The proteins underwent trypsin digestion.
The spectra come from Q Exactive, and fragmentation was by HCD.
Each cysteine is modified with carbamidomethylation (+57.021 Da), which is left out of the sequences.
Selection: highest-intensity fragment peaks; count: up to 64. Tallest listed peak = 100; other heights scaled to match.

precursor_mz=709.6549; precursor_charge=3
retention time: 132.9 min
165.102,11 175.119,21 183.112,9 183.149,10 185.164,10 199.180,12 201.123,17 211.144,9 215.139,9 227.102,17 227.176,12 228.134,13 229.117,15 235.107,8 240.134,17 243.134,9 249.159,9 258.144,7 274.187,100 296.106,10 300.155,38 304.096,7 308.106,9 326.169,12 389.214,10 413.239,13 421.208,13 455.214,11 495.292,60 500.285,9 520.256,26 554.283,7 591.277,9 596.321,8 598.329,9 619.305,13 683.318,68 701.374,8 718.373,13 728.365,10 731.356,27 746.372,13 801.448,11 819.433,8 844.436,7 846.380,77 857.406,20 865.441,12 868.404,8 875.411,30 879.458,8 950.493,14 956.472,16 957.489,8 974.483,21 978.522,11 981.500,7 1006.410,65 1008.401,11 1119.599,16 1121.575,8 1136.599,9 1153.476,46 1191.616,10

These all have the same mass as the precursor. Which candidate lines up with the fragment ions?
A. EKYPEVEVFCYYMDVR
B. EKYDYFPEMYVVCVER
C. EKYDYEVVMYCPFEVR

Option A, EKYPEVEVFCYYMDVR.

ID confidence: 99%
Identified fragments:
- y1, 175.119
- y2, 274.187
- y3, 389.214
- y4, 520.256
- y5, 683.318
- y6, 846.380
- y7, 1006.410
- y8, 1153.476
- b2, 258.144
- b3, 421.208
- b6, 746.372
- b7, 875.411
- b8, 974.483
- b2-H2O, 240.134
- b6-H2O, 728.365
- b7-H2O, 857.406
- b8-H2O, 956.472
- a6, 718.373
- int(EV-CO), 201.123
- int(PE), 227.102
- int(EV), 229.117
- int(FC), 308.106
- int(PEV), 326.169
- int(PEVE), 455.214
- int(PEVEV), 554.283